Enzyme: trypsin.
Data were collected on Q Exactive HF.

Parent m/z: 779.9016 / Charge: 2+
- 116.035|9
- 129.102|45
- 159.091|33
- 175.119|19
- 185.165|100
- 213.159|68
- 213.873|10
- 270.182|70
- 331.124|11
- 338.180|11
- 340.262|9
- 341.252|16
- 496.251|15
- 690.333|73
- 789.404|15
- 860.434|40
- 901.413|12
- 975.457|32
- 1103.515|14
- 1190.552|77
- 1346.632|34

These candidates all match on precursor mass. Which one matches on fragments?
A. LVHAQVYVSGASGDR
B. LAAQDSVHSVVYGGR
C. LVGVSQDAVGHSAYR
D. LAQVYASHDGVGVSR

C
Matched ions (b and y): 3 for A, 1 for B, 12 for C and 1 for D.

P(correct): 0.99
Assigned peaks: 175.12 [y1], 185.17 [a2], 213.16 [b2], 270.18 [b3], 331.12 [internal-SQD], 338.18 [y2], 496.25 [y4], 690.33 [y6], 789.40 [y7], 860.43 [y8], 975.46 [y9], 1103.52 [y10], 1190.55 [y11], 1346.63 [y13]